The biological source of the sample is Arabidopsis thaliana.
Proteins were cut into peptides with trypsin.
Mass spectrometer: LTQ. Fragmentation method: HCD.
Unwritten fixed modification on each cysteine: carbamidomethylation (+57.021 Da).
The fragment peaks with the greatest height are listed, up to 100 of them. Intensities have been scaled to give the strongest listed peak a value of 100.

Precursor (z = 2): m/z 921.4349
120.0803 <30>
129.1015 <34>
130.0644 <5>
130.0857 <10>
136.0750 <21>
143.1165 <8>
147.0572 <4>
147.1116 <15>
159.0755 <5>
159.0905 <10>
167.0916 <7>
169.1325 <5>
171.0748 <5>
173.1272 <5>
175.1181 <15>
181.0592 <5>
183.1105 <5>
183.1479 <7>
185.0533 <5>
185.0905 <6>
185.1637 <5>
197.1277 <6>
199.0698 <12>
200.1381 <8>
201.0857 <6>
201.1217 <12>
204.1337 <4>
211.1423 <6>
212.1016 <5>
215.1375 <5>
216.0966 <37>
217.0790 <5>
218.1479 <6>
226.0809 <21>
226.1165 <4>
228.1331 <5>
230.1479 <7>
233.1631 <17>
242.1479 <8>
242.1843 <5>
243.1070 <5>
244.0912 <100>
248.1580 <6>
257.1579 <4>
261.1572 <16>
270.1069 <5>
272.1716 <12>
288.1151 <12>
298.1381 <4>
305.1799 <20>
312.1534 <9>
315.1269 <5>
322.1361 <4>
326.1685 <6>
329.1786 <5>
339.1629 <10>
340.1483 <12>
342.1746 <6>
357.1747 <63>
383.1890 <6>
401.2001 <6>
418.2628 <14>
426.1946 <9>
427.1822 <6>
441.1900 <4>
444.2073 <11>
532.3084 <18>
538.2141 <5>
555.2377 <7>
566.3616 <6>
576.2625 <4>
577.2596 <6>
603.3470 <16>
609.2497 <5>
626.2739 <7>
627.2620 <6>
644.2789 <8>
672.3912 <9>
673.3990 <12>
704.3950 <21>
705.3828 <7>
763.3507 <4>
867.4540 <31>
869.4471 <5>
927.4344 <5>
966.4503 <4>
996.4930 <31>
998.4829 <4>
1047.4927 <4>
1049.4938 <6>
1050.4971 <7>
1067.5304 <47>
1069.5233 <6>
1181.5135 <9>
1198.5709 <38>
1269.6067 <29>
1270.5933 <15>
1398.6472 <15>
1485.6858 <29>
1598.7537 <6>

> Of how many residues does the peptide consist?
Residues: 17.

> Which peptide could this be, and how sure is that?
NELSEAMAEYTANLSAK (99%)

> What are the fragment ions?
y1-H2O at 129.10; y1-NH3 at 130.09; imm Y at 136.08; y1 at 147.11; SA internal at 159.08; SE-H2O internal at 199.07; y2-H2O at 200.14; EA internal at 201.09; y2-NH3 at 201.12; a2 at 216.10; SE internal at 217.08; y2 at 218.15; b2-H2O at 226.08; NL internal at 228.13; b2 at 244.09; SEA-H2O internal at 270.11; SEA internal at 288.12; y3 at 305.18; a3 at 329.18; b3-H2O at 339.16; b3-NH3 at 340.15; b3 at 357.17; LSEA internal at 401.20; y4 at 418.26; b4-H2O at 426.19; b4-NH3 at 427.18; b4 at 444.21; y5 at 532.31; b5-H2O at 555.24; y6 at 603.35; b6-H2O at 626.27; b6-NH3 at 627.26; b6 at 644.28; y7 at 704.40; y8 at 867.45; y9 at 996.49; y10-NH3 at 1050.50; y10 at 1067.53; y11 at 1198.57; y12 at 1269.61; y13 at 1398.65; y14 at 1485.69; y15 at 1598.75

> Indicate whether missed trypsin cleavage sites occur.
None.

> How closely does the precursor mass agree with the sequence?
Calculation gives m/z 921.4329, hence an error of +2.1 ppm.